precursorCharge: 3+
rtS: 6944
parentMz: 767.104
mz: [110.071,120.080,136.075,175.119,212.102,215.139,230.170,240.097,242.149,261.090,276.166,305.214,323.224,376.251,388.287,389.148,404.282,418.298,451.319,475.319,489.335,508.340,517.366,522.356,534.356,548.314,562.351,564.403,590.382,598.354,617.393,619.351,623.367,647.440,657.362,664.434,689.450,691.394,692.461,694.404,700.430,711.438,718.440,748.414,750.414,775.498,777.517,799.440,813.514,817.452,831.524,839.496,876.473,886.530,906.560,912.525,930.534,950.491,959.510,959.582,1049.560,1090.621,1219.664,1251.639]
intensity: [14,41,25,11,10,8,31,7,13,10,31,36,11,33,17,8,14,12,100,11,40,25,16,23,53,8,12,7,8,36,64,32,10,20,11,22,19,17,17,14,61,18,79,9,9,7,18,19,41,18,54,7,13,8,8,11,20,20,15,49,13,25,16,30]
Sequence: [TMTpro]-AIQTLQMELQQIM[Oxidation]K[TMTpro]
Confidence in the match: very high
Not ruled out: none in contention
PTMs: a TMTpro tag on the N-terminus, oxidation on M13 and a TMTpro tag on K14; Molecular formula: C88[13C]14H177N21[15N]4O29S2; Calculated monoisotopic mass: 2298.2937 Da; Bonds covered: 12 of 13; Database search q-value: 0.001; Source protein: Glutamine--fructose-6-phosphate aminotransferase [isomerizing] 2 (Gfpt2, Q9Z2Z9); Observed mass: 2298.290 Da; Order not shown by the fragments: L9-Q10
Marked peaks:
451.32  y1+
718.44  b4+
617.39  b3+
700.43  b4-H2O+
831.52  b5+
534.36  y2-CH4SO+
959.58  b6+
813.51  b5-H2O+
489.34  b2+
305.21  cleaved tag
598.35  y2+
376.25  b1+
1090.62  b7+
647.44  y3-CH4SO+
711.44  y3+
1219.66  b8+
242.15  int. IQ
261.09  int. ME
389.15  int. QME
215.14  int. TL
775.50  y4-CH4SO+
839.50  y4+

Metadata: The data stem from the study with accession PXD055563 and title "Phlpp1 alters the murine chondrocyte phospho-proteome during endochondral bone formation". Species sampled: Mus musculus. Sample conditions: material: chondrocytes; extract: total protein (unenriched); fraction: 01. Enzyme: trypsin. Instrument for these spectra: Orbitrap Fusion Lumos.